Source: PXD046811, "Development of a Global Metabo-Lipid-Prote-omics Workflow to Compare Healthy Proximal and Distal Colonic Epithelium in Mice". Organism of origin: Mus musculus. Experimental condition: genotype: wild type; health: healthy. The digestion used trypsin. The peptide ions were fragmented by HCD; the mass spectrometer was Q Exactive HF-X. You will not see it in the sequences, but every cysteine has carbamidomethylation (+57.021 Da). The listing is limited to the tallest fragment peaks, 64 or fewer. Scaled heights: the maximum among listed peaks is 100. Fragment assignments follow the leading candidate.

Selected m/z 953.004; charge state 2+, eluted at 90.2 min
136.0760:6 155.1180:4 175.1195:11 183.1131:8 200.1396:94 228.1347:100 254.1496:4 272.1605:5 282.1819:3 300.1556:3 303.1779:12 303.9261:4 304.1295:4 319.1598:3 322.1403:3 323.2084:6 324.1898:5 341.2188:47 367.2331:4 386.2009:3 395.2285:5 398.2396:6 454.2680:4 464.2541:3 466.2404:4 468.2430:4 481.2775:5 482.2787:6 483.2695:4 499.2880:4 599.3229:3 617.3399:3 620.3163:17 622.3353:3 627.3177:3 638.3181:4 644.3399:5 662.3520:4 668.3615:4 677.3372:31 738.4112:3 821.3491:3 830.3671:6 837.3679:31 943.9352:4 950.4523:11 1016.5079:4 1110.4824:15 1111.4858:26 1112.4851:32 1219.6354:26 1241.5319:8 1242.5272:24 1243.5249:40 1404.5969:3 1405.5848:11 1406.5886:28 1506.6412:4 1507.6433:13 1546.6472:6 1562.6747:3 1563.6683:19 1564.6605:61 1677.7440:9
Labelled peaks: none
Best hit: no peptide assigned
Precursor neutral mass: 1903.993 Da